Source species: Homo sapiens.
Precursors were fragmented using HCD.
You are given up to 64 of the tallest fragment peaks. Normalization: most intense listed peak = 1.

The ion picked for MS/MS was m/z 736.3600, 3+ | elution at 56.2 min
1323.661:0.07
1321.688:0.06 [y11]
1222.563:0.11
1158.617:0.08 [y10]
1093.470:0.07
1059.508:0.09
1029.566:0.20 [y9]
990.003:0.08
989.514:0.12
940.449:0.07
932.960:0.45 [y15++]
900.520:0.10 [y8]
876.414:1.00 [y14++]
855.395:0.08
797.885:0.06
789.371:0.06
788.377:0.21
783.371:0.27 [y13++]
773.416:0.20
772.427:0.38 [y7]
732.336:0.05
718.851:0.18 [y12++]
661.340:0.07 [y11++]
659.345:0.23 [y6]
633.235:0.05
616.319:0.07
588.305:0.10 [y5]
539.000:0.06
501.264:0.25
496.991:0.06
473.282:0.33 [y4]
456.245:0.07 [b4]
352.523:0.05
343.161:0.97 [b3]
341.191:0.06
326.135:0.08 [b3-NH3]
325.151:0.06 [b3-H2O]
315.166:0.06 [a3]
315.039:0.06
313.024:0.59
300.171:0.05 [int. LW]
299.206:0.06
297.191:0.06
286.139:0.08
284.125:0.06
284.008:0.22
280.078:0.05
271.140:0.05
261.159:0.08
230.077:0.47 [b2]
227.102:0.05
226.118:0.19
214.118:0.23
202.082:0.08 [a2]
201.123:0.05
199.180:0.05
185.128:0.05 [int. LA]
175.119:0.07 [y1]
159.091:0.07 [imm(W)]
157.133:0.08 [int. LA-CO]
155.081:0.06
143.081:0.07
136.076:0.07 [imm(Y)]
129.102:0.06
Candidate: NDLLWEDYEEKLADQAVR 99%
Mods: none
Molecular formula: C97H147N25O34
Cleavages seen: 14 of 17
Source protein: Bridging integrator 2 (BIN2, Q9UBW5)
Position in protein: 106-123
Taxon: Homo sapiens
Order not fixed by the main ion series: N1-D2, Q15-V17